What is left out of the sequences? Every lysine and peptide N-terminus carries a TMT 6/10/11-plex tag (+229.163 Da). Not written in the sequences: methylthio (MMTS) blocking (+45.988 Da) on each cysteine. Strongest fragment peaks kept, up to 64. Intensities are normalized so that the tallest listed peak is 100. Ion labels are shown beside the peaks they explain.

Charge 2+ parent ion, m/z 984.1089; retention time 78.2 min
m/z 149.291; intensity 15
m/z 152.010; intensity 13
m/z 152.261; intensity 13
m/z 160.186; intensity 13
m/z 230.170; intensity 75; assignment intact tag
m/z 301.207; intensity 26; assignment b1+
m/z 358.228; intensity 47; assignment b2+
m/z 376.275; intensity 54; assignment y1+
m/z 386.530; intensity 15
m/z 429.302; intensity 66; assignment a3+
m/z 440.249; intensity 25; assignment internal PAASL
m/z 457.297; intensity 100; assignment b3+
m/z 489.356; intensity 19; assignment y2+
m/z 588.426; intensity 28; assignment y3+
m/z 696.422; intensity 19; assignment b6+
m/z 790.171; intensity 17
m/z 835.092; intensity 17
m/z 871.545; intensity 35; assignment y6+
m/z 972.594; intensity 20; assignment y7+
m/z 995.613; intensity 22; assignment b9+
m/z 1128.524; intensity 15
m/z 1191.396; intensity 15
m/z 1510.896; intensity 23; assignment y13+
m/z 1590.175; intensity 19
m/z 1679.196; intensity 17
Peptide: AGVPAASLVTPADVIK (good)
Elemental formula: C84[13C]8H157N19[15N]2O25; Precursor mass error: +8.3 ppm; Bond coverage: 9 of 15; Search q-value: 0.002; Order taken from the database: P4-A6, S7-V9, P11-D13

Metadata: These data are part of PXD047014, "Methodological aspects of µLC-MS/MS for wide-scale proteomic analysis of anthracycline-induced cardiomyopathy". The origin of the sample is Oryctolagus cuniculus. Recorded for this sample: strain: New Zealand White; material: left ventricular myocardium; tmt channels: daunorubicin-treated and saline control, 3 animals each. The peptides result from digestion with trypsin. The fragmentation method was HCD, and the measurements were made on Q Exactive.